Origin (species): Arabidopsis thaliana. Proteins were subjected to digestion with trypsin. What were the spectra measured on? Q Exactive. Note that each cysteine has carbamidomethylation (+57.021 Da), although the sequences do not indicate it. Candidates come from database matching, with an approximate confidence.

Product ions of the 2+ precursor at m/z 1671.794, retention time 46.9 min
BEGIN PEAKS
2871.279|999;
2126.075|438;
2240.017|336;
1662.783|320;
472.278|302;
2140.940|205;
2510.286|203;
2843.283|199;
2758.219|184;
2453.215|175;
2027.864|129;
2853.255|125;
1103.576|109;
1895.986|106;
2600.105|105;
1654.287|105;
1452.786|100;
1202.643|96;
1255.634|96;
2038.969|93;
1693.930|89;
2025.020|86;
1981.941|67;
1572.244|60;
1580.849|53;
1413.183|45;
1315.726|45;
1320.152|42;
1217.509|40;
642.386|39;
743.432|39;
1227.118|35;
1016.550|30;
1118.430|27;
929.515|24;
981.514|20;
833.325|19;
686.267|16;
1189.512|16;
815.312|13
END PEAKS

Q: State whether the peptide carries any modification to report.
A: Negative.

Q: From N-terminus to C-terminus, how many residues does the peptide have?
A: Number of residues: 31.

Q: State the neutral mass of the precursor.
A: 3341.573 Da, the result of (m/z minus 1.00728) times 2.

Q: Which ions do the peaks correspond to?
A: 2871.279 -> b(27), 2126.075 -> y(19), 2240.017 -> b(21), 1662.783 -> p-H2O++, 472.278 -> y(4), 2140.940 -> b(20), 2510.286 -> y(23), 2758.219 -> b(26), 2453.215 -> y(22), 2027.864 -> b(19), 2853.255 -> b(27)-H2O, 1103.576 -> y(10), 1895.986 -> y(17), 2600.105 -> b(24), 1452.786 -> y(13), 1202.643 -> y(11), 1255.634 -> y(23)++, 1693.930 -> y(15), 2025.020 -> y(18), 1580.849 -> y(14), 1413.183 -> y(26)++, 1315.726 -> y(12), 1320.152 -> y(24)++, 1217.509 -> b(12), 642.386 -> y(6), 743.432 -> y(7), 1227.118 -> y(22)++, 1016.550 -> y(9), 1118.430 -> b(11), 929.515 -> y(8), 833.325 -> b(8), 686.267 -> b(7)-H2O, 1189.512 -> a(12), 815.312 -> b(8)-H2O

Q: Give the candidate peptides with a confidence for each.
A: AESETGEEGPMVTESDIQHIVSSWTGIPVEK
Match probability: 0.99

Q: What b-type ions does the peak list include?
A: b8, b11, b12, b19, b20, b21, b24, b26 and b27.

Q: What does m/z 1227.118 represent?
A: The ion y(22)++ gives the peak at m/z 1227.118; it corresponds to the last 22 residues (PMVTESDIQHIVSSWTGIPVEK), charge 2+.